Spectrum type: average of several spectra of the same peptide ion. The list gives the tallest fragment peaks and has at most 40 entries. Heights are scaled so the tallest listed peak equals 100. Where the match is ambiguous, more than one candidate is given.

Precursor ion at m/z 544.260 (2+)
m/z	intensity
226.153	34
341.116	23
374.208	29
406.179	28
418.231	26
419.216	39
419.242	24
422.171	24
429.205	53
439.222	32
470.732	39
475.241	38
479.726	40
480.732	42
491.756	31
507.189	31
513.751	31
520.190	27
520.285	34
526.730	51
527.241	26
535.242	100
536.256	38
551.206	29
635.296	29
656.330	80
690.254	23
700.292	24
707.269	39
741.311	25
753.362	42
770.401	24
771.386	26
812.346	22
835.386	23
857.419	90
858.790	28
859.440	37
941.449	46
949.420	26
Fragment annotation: 418.23 y4+; 429.21 y8++; 470.73 y9-H2O++; 479.73 y9++; 535.24 precursor-H2O++; 551.21 b5-H2O+; 656.33 y6+; 741.31 b7+; 753.36 y7-NH3+; 770.40 y7+; 812.35 b8+; 857.42 y8+; 941.45 y9-NH3+
Best candidate: ETSNHTAATR
ID confidence: 0.99
Mods: none
Intensity explained: 42%
Cleavages seen: 7 of 9

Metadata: Sample source (organism): Zea mays. Fragmentation used: CID.